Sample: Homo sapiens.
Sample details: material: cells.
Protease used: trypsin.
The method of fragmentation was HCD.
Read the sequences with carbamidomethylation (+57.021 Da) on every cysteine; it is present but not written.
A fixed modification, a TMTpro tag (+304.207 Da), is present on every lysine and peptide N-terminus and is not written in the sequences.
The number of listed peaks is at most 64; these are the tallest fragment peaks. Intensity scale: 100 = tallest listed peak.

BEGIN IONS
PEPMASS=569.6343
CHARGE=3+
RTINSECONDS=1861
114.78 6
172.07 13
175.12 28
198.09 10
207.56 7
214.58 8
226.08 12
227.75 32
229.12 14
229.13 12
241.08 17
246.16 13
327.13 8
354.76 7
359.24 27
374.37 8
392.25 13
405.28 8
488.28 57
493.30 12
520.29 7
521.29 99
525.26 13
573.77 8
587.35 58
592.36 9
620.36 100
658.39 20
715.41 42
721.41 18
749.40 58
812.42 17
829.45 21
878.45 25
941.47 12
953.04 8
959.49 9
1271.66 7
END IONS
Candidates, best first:
  SEVEENGAVEIAR	99%
PTMs: only the fixed ones
Formula: C65[13C]7H120N18[15N]2O27
Cleavages seen: 12 of 12
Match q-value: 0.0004
Protein: cAMP-dependent protein kinase type II-beta regulatory subunit (PRKAR2B, P31323)
Location: 331-343
Peaks accounted for:
ion	m/z
b3	620.36
b2	521.29
y5	587.35
b4	749.40
y4	488.28
y7	715.41
y1	175.12
y3	359.24
b5	878.45
y8	829.45
y6	658.39
a4	721.41
y8-17	812.42
int(EV)	229.12
int(NG)	172.07
y2	246.16
b1	392.25
a2	493.30
y2-17	229.13
y9-17	941.47
a3	592.36